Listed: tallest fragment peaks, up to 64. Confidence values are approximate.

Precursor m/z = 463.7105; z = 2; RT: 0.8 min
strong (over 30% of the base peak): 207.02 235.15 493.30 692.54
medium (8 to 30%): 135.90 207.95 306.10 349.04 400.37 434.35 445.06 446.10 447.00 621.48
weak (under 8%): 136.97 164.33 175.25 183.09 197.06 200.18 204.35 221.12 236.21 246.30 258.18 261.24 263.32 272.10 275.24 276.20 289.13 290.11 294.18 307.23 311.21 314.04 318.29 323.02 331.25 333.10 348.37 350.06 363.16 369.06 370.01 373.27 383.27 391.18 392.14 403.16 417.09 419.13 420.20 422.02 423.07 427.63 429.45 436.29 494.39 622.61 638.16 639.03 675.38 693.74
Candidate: AYAQGM(ox)NR - confident
Formula: C37H59N13O13S
Error: -1.2 ppm
Intensity explained: 59%
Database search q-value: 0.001
From protein: Citrate synthase (Csl, Q80X68)
Protein positions: 184-191
Protein's organism: Mus musculus
Identified fragments:
135.90,Imm-Y
175.25,y1
207.02,a2
235.15,b2
306.10,b3
434.35,b4
436.29,y3
493.30,y4
494.39,y4 isotope
621.48,y5
622.61,y5 isotope
675.38,y6-NH3
692.54,y6
693.74,y6 isotope

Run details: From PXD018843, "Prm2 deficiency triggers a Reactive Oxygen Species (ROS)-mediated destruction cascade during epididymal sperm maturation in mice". Biological source: Mus musculus. The study asks how loss of protamine 2 causes secondary sperm defects in mice. Epididymal sperm proteomes of Prm2-deficient, heterozygous and wild-type males were compared by label-free quantitative proteomics. Sperm lysed in RIPA with DTT; SDS-PAGE, lanes cut into 12 fractions, in-gel tryptic digestion; nanoAcquity LC on HSS-T3 C18 column coupled to LTQ Orbitrap Elite; label-free quantification. Peptides were generated by digestion with trypsin. Measured on LTQ Orbitrap Elite (CID). Fragment masses are of low resolution, good to about 0.5 m/z.